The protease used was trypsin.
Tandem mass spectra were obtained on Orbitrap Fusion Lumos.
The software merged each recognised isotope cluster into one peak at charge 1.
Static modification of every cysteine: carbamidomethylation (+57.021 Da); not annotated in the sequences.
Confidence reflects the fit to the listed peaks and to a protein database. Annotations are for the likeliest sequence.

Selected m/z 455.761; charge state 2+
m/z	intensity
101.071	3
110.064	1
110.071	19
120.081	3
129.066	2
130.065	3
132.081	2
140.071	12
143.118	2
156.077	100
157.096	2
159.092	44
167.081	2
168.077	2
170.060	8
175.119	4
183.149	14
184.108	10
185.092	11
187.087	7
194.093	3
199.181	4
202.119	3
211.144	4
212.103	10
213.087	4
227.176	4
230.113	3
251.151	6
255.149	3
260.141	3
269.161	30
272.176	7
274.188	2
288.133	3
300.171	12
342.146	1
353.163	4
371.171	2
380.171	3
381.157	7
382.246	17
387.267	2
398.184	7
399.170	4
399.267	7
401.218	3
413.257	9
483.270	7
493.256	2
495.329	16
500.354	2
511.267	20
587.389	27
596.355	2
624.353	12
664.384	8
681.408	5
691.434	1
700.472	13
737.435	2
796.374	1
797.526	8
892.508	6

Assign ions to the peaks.
156.077 → y1 +H
269.161 → y2 +L
382.246 → y3 +L
495.329 → y4 +L
681.408 → y5 +W
230.113 → b2 +QT
251.151 → y2-H2O
212.103 → b2-H2O
213.087 → b2-NH3
398.184 → b3-H2O
399.170 → b3-NH3
511.267 → b4-H2O
624.353 → b5-H2O
737.435 → b6-H2O
101.071 → a1
202.119 → a2
199.181 → internal LL-CO
227.176 → internal LL
260.141 → internal TW-CO
272.176 → internal WL-CO
288.133 → internal TW
300.171 → internal WL
401.218 → internal TWL
413.257 → internal WLL
110.071 → imm. H
159.092 → imm. W

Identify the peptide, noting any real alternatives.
{"QTWLLLH": 0.99}

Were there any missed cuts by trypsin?
Zero.

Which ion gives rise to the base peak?
Peak m/z 156.077 -> y1: the last residue (H), charge 1+.

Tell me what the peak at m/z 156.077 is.
Identity of m/z 156.077: y1 - the last residue (H), charge 1+.

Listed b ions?
b2.